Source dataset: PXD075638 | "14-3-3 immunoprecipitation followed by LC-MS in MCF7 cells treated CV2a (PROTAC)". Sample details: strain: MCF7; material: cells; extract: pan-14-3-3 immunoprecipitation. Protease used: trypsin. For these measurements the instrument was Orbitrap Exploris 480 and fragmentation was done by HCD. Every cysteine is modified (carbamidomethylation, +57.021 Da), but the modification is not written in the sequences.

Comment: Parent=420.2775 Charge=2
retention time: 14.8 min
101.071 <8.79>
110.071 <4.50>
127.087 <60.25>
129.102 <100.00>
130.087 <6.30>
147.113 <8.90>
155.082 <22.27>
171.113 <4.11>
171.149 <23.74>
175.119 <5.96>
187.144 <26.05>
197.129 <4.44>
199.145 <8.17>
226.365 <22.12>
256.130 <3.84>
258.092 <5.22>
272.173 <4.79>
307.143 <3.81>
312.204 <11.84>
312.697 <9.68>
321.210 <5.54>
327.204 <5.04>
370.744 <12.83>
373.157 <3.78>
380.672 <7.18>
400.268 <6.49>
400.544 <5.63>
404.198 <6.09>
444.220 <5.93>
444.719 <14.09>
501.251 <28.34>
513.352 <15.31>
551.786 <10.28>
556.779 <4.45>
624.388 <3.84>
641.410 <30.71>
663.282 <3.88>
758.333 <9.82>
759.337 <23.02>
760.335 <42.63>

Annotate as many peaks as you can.
y1+ (175.119); y2+ (272.173); y3+ (400.268); y4+ (513.352); y5+ (641.410); y5++ (321.210); y6++ (370.744); b2+ (199.145); b3+ (327.204); y5-NH3+ (624.388); y5-NH3++ (312.697); a2+ (171.149); immonium Q (101.071)

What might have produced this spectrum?
VVQLKPR [0.99]

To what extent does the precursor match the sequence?
The m/z should be 420.2767 in theory, so the error is +1.9 ppm.